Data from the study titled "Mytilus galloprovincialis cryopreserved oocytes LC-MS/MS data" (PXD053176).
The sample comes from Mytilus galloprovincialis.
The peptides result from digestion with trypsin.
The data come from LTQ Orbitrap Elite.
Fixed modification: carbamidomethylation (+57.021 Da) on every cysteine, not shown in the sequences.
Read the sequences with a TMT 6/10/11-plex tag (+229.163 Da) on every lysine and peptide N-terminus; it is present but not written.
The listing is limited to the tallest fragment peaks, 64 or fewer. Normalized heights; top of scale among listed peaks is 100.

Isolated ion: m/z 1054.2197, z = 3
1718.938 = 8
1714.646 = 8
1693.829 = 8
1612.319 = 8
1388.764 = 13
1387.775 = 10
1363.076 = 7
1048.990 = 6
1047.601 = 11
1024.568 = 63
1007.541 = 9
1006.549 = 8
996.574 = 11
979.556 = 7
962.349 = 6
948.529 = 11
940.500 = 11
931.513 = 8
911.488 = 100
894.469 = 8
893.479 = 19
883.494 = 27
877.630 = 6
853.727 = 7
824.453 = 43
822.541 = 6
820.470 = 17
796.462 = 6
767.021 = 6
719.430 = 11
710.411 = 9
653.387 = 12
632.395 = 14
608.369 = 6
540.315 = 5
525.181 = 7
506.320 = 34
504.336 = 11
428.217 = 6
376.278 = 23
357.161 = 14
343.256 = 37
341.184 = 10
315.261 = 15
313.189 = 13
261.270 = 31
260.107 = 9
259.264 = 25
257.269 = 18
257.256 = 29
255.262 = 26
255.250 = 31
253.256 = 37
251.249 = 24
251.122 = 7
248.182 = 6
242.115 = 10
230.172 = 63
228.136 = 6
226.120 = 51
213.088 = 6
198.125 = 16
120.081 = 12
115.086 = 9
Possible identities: {"IYFGNSIPQMFMDPSGVVQTSQQK": 0.99}
Mass error: +7.4 ppm | Bonds covered: 15 of 23 | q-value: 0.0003 | Protein match: Band 7 domain-containing protein (MGAL_10B043190, A0A8B6GGD0) | Measured neutral mass: 3159.637 Da | Stretches of unproven order: P8-D13, P14-V17
Fragment annotation:
  120.081 imm. F
  198.125 int(PQ-CO)
  213.088 int(DP)
  226.120 int(PQ)
  228.136 int(VQ)
  230.172 whole tag
  242.115 int(PSG)
  260.107 int(QM)
  315.261 a1
  341.184 int(PSGV)
  343.256 b1
  357.161 int(PQM)
  376.278 y1
  504.336 y2
  506.320 b2
  525.181 int(MFMD)
  632.395 y3
  653.387 b3
  710.411 b4
  719.430 y4
  796.462 a5
  820.470 y5
  824.453 b5
  883.494 a6
  893.479 b6-H2O
  894.469 b6-NH3
  911.488 b6
  931.513 y6-NH3
  948.529 y6
  996.574 a7
  1006.549 b7-H2O
  1007.541 b7-NH3
  1024.568 b7
  1047.601 y7
  1387.775 y11